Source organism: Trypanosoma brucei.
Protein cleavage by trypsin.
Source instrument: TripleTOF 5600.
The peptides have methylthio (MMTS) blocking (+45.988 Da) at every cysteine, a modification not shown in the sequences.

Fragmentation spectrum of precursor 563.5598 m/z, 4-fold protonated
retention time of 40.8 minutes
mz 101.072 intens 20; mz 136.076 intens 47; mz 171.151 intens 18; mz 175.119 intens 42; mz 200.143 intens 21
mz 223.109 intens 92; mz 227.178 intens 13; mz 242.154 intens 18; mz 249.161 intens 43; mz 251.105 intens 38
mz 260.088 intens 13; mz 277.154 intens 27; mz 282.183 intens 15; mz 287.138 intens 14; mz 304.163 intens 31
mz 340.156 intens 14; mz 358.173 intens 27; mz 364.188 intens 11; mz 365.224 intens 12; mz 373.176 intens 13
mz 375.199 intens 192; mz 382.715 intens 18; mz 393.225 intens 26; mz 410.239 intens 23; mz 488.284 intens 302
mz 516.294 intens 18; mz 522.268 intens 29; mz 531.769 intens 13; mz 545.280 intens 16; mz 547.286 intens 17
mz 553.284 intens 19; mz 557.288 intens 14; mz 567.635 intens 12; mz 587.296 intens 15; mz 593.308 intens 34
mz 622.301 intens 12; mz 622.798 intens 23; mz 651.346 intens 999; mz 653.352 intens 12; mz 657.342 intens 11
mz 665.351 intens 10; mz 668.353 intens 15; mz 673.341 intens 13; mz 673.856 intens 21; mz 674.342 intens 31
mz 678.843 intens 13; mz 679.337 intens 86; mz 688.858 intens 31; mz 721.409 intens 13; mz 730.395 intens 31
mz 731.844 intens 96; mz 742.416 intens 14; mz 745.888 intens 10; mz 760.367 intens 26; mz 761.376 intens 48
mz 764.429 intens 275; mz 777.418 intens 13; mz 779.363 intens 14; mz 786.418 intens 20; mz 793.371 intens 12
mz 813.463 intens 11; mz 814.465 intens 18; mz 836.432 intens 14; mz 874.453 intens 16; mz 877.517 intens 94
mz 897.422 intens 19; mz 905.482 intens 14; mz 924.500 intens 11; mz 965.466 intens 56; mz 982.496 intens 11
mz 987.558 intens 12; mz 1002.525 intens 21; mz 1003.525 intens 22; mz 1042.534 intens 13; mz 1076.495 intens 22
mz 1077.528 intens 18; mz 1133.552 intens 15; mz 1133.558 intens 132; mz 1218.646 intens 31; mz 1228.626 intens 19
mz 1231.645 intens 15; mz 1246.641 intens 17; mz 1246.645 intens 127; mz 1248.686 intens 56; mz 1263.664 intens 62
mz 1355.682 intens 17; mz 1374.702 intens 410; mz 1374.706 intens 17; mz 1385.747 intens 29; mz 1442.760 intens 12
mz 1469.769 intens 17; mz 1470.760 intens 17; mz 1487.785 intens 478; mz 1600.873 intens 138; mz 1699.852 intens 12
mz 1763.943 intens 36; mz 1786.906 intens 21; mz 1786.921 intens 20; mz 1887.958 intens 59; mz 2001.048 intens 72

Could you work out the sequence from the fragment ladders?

The precursor is at m/z 563.5598, its charge is 4+, and its neutral mass is 2250.210 Da.

Here is the y series, read from the C-terminus and starting from water plus a proton (19.018):
y1 175.119: +156.101 = R
y2 304.163: +129.044 = E
y3 375.199: +71.036 = A
y4 488.284: +113.085 = L/I
y5 651.346: +163.062 = Y
y6 764.429: +113.083 = L/I
y7 877.517: +113.088 = L/I
How far from the last y ion to MH+? 1373.70 = an unassigned stretch

b ladder as read from the N-terminus, with a proton (1.007) as the base:
b 393.225: +392.218 = an unassigned stretch
b 522.268: +129.043 = E
b 593.308: +71.040 = A
b 721.409: +128.101 = K
b 836.432: +115.023 = D
b 965.466: +129.034 = E
b 1133.558: +168.092 = a gap that may be A + P (this step gives no order)
b 1246.641: +113.083 = L/I
b 1374.702: +128.061 = Q
b 1487.785: +113.083 = L/I
b 1600.873: +113.088 = L/I
b 1763.943: +163.070 = Y

That gives (392.218 Da)EAKDE(168.092 Da)LQLLYLAER; these steps do not settle the rest. L is written for L/I.

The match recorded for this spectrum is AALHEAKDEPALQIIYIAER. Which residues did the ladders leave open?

392.218 Da is AALH, whose residues add up to 392.217.
168.092 Da is PA, whose residues add up to 168.090.
Its calculated mass is 2250.201 Da, and the precursor gives 2250.210.

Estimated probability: 99%
Peak identities: 651.346 y5 | 1487.785 b14 | 1374.702 b13 | 488.284 y4 | 764.429 y6 | 375.199 y3 | 1600.873 b15 | 1133.558 b11 | 877.517 y7 | 679.337 b13-17^2 | 965.466 b9 | 136.076 Imm-Y | 249.161 internal IY-28 | 175.119 y1 | 1763.943 b16 | 593.308 b6 | 304.163 y2 | 1218.646 a12 | 522.268 b5 | 277.154 internal IY | 358.173 y3-17 | 393.225 b4 | 410.239 internal PALQ | 200.143 internal AK | 101.072 Imm-Q | 1228.626 b12-18 | 242.154 internal LQ | 382.715 y6^2 | 1246.641 b12 | 1470.760 b14-17 | 1469.769 b14-18 | 282.183 internal PAL | 287.138 y2-17 | 836.432 b8 | 531.769 b10^2 | 373.176 internal KDE | 678.843 b13-18^2 | 227.178 internal II | 721.409 b7 | 987.558 y8-18 | 365.224 a4